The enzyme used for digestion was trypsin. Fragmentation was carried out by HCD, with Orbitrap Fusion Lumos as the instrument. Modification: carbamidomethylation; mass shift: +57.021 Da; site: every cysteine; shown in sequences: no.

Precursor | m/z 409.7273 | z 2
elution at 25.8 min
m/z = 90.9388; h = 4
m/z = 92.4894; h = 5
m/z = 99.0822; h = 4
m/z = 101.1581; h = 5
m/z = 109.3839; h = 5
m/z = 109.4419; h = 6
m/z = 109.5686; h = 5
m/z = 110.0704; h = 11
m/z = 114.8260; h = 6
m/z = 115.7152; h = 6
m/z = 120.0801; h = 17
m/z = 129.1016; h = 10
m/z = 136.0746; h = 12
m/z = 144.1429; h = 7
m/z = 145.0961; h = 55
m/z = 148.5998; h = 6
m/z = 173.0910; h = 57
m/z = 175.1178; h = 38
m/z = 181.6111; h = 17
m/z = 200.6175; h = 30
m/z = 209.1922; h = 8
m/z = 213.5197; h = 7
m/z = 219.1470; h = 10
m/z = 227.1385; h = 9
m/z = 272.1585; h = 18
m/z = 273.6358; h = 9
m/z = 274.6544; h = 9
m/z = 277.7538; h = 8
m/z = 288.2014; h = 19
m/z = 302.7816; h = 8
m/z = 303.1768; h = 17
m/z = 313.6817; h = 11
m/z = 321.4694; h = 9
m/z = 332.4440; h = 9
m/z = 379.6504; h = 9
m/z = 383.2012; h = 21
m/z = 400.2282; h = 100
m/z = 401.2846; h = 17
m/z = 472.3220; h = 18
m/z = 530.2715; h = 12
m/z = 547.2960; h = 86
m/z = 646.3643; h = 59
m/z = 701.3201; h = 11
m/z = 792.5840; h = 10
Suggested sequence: TAVFPAGR
Chance of being right: 0.95
Other contenders: -
PTMs: none; Elemental formula: C37H59N11O10; Precursor mass error: -5.6 ppm; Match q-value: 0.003; Neutral mass: 817.440 Da; Residues whose order the peaks leave open: T1-A2, A6-G7
Peak annotations: imm. F 120.0801; a2 145.0961; b2 173.0910; y1 175.1178; y4(2+) 200.6175; b3 272.1585; y3 303.1768; y4-NH3 383.2012; y4 400.2282; y5-NH3 530.2715; y5 547.2960; y6 646.3643